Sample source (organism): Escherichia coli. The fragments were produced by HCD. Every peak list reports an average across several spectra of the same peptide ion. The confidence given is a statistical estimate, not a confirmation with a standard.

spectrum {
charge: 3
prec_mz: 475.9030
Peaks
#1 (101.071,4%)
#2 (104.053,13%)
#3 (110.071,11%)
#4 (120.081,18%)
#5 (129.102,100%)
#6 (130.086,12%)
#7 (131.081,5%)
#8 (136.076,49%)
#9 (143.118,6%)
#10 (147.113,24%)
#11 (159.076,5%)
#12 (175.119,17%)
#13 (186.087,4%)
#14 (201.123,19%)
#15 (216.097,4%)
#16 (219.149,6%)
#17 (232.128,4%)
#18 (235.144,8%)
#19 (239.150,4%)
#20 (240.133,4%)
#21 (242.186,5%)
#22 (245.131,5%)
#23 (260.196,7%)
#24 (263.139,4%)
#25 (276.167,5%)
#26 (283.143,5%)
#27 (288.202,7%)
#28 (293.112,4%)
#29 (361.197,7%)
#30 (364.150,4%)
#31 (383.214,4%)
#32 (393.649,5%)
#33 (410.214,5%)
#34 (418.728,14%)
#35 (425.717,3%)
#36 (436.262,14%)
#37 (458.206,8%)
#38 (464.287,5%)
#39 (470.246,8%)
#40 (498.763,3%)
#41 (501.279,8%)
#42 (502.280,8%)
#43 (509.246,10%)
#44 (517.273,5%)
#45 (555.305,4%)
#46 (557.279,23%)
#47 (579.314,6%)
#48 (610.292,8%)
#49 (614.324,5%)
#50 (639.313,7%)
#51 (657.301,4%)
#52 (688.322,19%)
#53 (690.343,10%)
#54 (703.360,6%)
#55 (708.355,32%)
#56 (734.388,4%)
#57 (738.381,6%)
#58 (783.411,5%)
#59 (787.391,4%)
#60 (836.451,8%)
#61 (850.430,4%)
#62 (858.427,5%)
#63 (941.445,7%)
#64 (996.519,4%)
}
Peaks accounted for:
y1: 175.119
y3: 383.214
y4: 470.246
y5: 557.279
y6: 688.322
y7: 787.391
y8: 858.427
b2: 276.167
b5: 639.313
b6: 738.381
int. YEA: 364.150
M immonium: 104.053
H immonium: 110.071
F immonium: 120.081
Y immonium: 136.076
Leading candidate: KFYEAVMSSHAR
ID confidence: 0.99